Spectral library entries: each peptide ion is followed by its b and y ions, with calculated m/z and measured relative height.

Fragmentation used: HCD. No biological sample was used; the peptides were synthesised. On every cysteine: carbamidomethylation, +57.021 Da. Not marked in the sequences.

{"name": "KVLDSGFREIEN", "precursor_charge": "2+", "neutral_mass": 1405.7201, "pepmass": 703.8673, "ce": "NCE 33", "peaks": [
  {"mz": 133.061, "I": 0.09, "ann": "y1"},
  {"mz": 228.171, "I": 0.27, "ann": "b2"},
  {"mz": 262.103, "I": 0.02, "ann": "y2"},
  {"mz": 341.255, "I": 0.16, "ann": "b3"},
  {"mz": 375.187, "I": 0.01, "ann": "y3"},
  {"mz": 456.282, "I": 0.15, "ann": "b4"},
  {"mz": 516.777, "I": 0.09, "ann": "b9²⁺"},
  {"mz": 543.314, "I": 0.02, "ann": "b5"},
  {"mz": 573.319, "I": 0.07, "ann": "b10²⁺"},
  {"mz": 600.335, "I": 0.01, "ann": "b6"},
  {"mz": 637.841, "I": 0.16, "ann": "b11²⁺"},
  {"mz": 660.331, "I": 0.06, "ann": "y5"},
  {"mz": 747.404, "I": 0.01, "ann": "b7"},
  {"mz": 807.400, "I": 0.05, "ann": "y6"},
  {"mz": 864.421, "I": 0.19, "ann": "y7"},
  {"mz": 903.505, "I": 0.01, "ann": "b8"},
  {"mz": 951.453, "I": 0.68, "ann": "y8"},
  {"mz": 1066.480, "I": 0.48, "ann": "y9"},
  {"mz": 1145.631, "I": 0.02, "ann": "b10"},
  {"mz": 1179.564, "I": 1.00, "ann": "y10"},
  {"mz": 1274.674, "I": 0.01, "ann": "b11"},
  {"mz": 1278.632, "I": 0.32, "ann": "y11"}
]}

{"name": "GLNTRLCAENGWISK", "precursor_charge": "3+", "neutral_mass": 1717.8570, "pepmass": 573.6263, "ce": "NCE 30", "peaks": [
  {"mz": 147.113, "I": 0.22, "ann": "y1"},
  {"mz": 171.113, "I": 0.16, "ann": "b2"},
  {"mz": 234.145, "I": 0.24, "ann": "y2"},
  {"mz": 347.229, "I": 0.07, "ann": "y3"},
  {"mz": 533.308, "I": 0.02, "ann": "y4"},
  {"mz": 542.305, "I": 0.03, "ann": "b5"},
  {"mz": 590.330, "I": 0.04, "ann": "y5"},
  {"mz": 667.338, "I": 0.08, "ann": "y11²⁺"},
  {"mz": 704.373, "I": 0.14, "ann": "y6"},
  {"mz": 717.862, "I": 0.19, "ann": "y12²⁺"},
  {"mz": 774.883, "I": 1.00, "ann": "y13²⁺"},
  {"mz": 815.419, "I": 0.07, "ann": "b7"},
  {"mz": 833.415, "I": 0.08, "ann": "y7"},
  {"mz": 886.456, "I": 0.02, "ann": "b8"},
  {"mz": 904.452, "I": 0.08, "ann": "y8"}
]}

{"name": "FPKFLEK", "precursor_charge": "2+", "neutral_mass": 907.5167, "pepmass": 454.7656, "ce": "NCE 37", "peaks": [
  {"mz": 147.113, "I": 0.54, "ann": "y1"},
  {"mz": 245.128, "I": 0.13, "ann": "b2"},
  {"mz": 276.155, "I": 0.26, "ann": "y2"},
  {"mz": 332.705, "I": 0.06, "ann": "y5²⁺"},
  {"mz": 373.223, "I": 0.45, "ann": "b3"},
  {"mz": 381.231, "I": 0.79, "ann": "y6²⁺"},
  {"mz": 389.239, "I": 0.43, "ann": "y3"},
  {"mz": 520.292, "I": 0.09, "ann": "b4"},
  {"mz": 536.308, "I": 1.00, "ann": "y4"},
  {"mz": 633.376, "I": 0.16, "ann": "b5"},
  {"mz": 664.403, "I": 0.72, "ann": "y5"},
  {"mz": 761.456, "I": 0.56, "ann": "y6"}
]}

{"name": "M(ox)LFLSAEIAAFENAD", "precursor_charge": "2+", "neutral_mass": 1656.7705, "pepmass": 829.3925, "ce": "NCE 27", "peaks": [
  {"mz": 134.045, "I": 0.23, "ann": "y1"},
  {"mz": 205.082, "I": 0.30, "ann": "y2"},
  {"mz": 261.127, "I": 0.51, "ann": "b2"},
  {"mz": 319.125, "I": 0.46, "ann": "y3"},
  {"mz": 408.195, "I": 1.00, "ann": "b3"},
  {"mz": 448.167, "I": 0.25, "ann": "y4"},
  {"mz": 595.236, "I": 0.43, "ann": "y5"},
  {"mz": 666.273, "I": 0.33, "ann": "y6"},
  {"mz": 679.348, "I": 0.27, "ann": "b6"},
  {"mz": 808.391, "I": 0.57, "ann": "b7"},
  {"mz": 850.394, "I": 0.27, "ann": "y8"},
  {"mz": 921.475, "I": 0.67, "ann": "b8"},
  {"mz": 992.512, "I": 0.39, "ann": "b9"},
  {"mz": 1063.549, "I": 0.69, "ann": "b10"},
  {"mz": 1210.618, "I": 0.23, "ann": "b11"}
]}

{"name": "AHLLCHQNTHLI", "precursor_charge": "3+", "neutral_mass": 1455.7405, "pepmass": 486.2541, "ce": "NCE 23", "peaks": [
  {"mz": 132.102, "I": 0.04, "ann": "y1"},
  {"mz": 209.103, "I": 0.53, "ann": "b2"},
  {"mz": 245.186, "I": 0.17, "ann": "y2"},
  {"mz": 322.187, "I": 0.13, "ann": "b3"},
  {"mz": 363.201, "I": 0.03, "ann": "y6²⁺"},
  {"mz": 366.684, "I": 0.10, "ann": "b6²⁺"},
  {"mz": 382.245, "I": 0.02, "ann": "y3"},
  {"mz": 430.713, "I": 0.10, "ann": "b7²⁺"},
  {"mz": 431.730, "I": 0.05, "ann": "y7²⁺"},
  {"mz": 435.271, "I": 0.02, "ann": "b4"},
  {"mz": 483.293, "I": 0.02, "ann": "y4"},
  {"mz": 487.735, "I": 0.03, "ann": "b8²⁺"},
  {"mz": 511.745, "I": 0.11, "ann": "y8²⁺"},
  {"mz": 538.259, "I": 0.05, "ann": "b9²⁺"},
  {"mz": 568.287, "I": 0.25, "ann": "y9²⁺"},
  {"mz": 595.302, "I": 0.04, "ann": "b5"},
  {"mz": 597.336, "I": 0.08, "ann": "y5"},
  {"mz": 606.788, "I": 0.85, "ann": "b10²⁺"},
  {"mz": 624.830, "I": 1.00, "ann": "y10²⁺"},
  {"mz": 663.330, "I": 0.13, "ann": "b11²⁺"},
  {"mz": 693.359, "I": 0.03, "ann": "y11²⁺"},
  {"mz": 725.394, "I": 0.07, "ann": "y6"},
  {"mz": 732.361, "I": 0.03, "ann": "b6"},
  {"mz": 862.453, "I": 0.02, "ann": "y7"},
  {"mz": 974.463, "I": 0.01, "ann": "b8"},
  {"mz": 1022.484, "I": 0.01, "ann": "y8"},
  {"mz": 1075.510, "I": 0.03, "ann": "b9"}
]}

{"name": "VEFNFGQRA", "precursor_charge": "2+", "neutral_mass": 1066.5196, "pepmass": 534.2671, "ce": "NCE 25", "peaks": [
  {"mz": 229.118, "I": 0.66, "ann": "b2"},
  {"mz": 246.156, "I": 0.04, "ann": "y2"},
  {"mz": 346.677, "I": 0.02, "ann": "y6²⁺"},
  {"mz": 374.215, "I": 0.03, "ann": "y3"},
  {"mz": 376.187, "I": 0.07, "ann": "b3"},
  {"mz": 420.212, "I": 0.20, "ann": "y7²⁺"},
  {"mz": 431.236, "I": 0.38, "ann": "y4"},
  {"mz": 484.733, "I": 0.03, "ann": "y8²⁺"},
  {"mz": 489.743, "I": 0.02, "ann": "b8²⁺"},
  {"mz": 490.230, "I": 0.05, "ann": "b4"},
  {"mz": 578.305, "I": 0.28, "ann": "y5"},
  {"mz": 637.298, "I": 0.04, "ann": "b5"},
  {"mz": 692.347, "I": 0.36, "ann": "y6"},
  {"mz": 822.378, "I": 0.06, "ann": "b7"},
  {"mz": 839.416, "I": 1.00, "ann": "y7"},
  {"mz": 968.458, "I": 0.15, "ann": "y8"}
]}

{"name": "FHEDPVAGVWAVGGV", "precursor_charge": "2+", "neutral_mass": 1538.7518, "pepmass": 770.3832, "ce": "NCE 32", "peaks": [
  {"mz": 118.086, "I": 0.14, "ann": "y1"},
  {"mz": 175.108, "I": 0.17, "ann": "y2"},
  {"mz": 232.129, "I": 0.24, "ann": "y3"},
  {"mz": 285.135, "I": 0.13, "ann": "b2"},
  {"mz": 331.198, "I": 0.18, "ann": "y4"},
  {"mz": 398.685, "I": 0.02, "ann": "b7²⁺"},
  {"mz": 402.235, "I": 0.05, "ann": "y5"},
  {"mz": 414.177, "I": 0.04, "ann": "b3"},
  {"mz": 427.196, "I": 0.14, "ann": "b8²⁺"},
  {"mz": 476.730, "I": 0.16, "ann": "b9²⁺"},
  {"mz": 529.204, "I": 0.19, "ann": "b4"},
  {"mz": 569.769, "I": 0.28, "ann": "b10²⁺"},
  {"mz": 588.314, "I": 0.06, "ann": "y6"},
  {"mz": 605.288, "I": 0.15, "ann": "b11²⁺"},
  {"mz": 626.257, "I": 0.03, "ann": "b5"},
  {"mz": 683.333, "I": 0.01, "ann": "b13²⁺"},
  {"mz": 725.325, "I": 0.12, "ann": "b6"},
  {"mz": 796.362, "I": 0.15, "ann": "b7"},
  {"mz": 853.384, "I": 0.34, "ann": "b8"},
  {"mz": 952.452, "I": 1.00, "ann": "b9"},
  {"mz": 1138.532, "I": 0.13, "ann": "b10"},
  {"mz": 1209.569, "I": 0.29, "ann": "b11"},
  {"mz": 1308.637, "I": 0.05, "ann": "b12"}
]}

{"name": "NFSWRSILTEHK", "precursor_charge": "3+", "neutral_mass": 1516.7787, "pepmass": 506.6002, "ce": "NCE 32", "peaks": [
  {"mz": 147.113, "I": 0.28, "ann": "y1"},
  {"mz": 207.111, "I": 0.04, "ann": "y3²⁺"},
  {"mz": 257.635, "I": 0.03, "ann": "y4²⁺"},
  {"mz": 262.119, "I": 0.11, "ann": "b2"},
  {"mz": 284.172, "I": 0.27, "ann": "y2"},
  {"mz": 314.177, "I": 0.04, "ann": "y5²⁺"},
  {"mz": 349.151, "I": 0.02, "ann": "b3"},
  {"mz": 413.214, "I": 0.04, "ann": "y3"},
  {"mz": 492.285, "I": 0.05, "ann": "y8²⁺"},
  {"mz": 514.262, "I": 0.22, "ann": "y4"},
  {"mz": 585.325, "I": 0.27, "ann": "y9²⁺"},
  {"mz": 627.346, "I": 0.24, "ann": "y5"},
  {"mz": 628.841, "I": 1.00, "ann": "y10²⁺"},
  {"mz": 702.375, "I": 0.20, "ann": "y11²⁺"},
  {"mz": 740.430, "I": 0.01, "ann": "y6"},
  {"mz": 827.462, "I": 0.04, "ann": "y7"},
  {"mz": 891.447, "I": 0.02, "ann": "b7"}
]}

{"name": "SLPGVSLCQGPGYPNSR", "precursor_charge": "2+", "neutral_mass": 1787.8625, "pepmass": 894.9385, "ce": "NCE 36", "peaks": [
  {"mz": 175.119, "I": 0.09, "ann": "y1"},
  {"mz": 201.123, "I": 0.07, "ann": "b2"},
  {"mz": 262.151, "I": 0.06, "ann": "y2"},
  {"mz": 355.198, "I": 0.07, "ann": "b4"},
  {"mz": 376.194, "I": 0.02, "ann": "y3"},
  {"mz": 454.266, "I": 0.13, "ann": "b5"},
  {"mz": 473.247, "I": 1.00, "ann": "y4"},
  {"mz": 636.310, "I": 0.13, "ann": "y5"},
  {"mz": 693.331, "I": 0.08, "ann": "y6"},
  {"mz": 790.384, "I": 0.58, "ann": "y7"},
  {"mz": 794.880, "I": 0.23, "ann": "y15²⁺"},
  {"mz": 847.406, "I": 0.95, "ann": "y8"},
  {"mz": 975.464, "I": 0.38, "ann": "y9"},
  {"mz": 1135.495, "I": 0.75, "ann": "y10"},
  {"mz": 1248.579, "I": 0.30, "ann": "y11"},
  {"mz": 1335.611, "I": 0.66, "ann": "y12"},
  {"mz": 1434.679, "I": 0.03, "ann": "y13"},
  {"mz": 1491.701, "I": 0.08, "ann": "y14"},
  {"mz": 1588.754, "I": 0.11, "ann": "y15"}
]}